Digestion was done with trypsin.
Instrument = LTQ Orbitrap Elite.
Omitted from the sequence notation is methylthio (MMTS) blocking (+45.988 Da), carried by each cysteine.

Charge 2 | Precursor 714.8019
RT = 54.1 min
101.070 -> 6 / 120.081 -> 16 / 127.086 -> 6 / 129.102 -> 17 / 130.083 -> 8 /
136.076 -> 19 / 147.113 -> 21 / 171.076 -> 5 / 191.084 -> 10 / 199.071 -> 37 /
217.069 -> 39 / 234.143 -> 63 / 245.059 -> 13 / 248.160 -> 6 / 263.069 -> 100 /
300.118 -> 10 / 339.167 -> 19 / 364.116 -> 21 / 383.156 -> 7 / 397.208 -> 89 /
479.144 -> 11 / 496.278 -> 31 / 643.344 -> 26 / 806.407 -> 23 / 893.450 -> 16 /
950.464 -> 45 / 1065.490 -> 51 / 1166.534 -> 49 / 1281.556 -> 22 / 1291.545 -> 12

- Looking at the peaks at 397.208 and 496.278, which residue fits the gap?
  Observed 99.070, residue mass 99.068, matched to valine (V).

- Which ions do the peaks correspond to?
  * 147.11 = y1
* 234.14 = y2
* 397.21 = y3
* 496.28 = y4
* 643.34 = y5
* 806.41 = y6
* 893.45 = y7
* 950.46 = y8
* 1065.49 = y9
* 1166.53 = y10
* 1281.56 = y11
* 263.07 = b2
* 364.12 = b3
* 479.14 = b4
* 129.10 = y1-H2O
* 199.07 = b2-CH4SO
* 245.06 = b2-H2O
* 300.12 = b3-CH4SO
* 120.08 = imm F
* 136.08 = imm Y

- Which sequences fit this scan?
  M[+15.9949]DTDGSYFVYSK (confidence 99%)

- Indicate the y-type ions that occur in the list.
  y1, y2, y3, y4, y5, y6, y7, y8, y9, y10 and y11.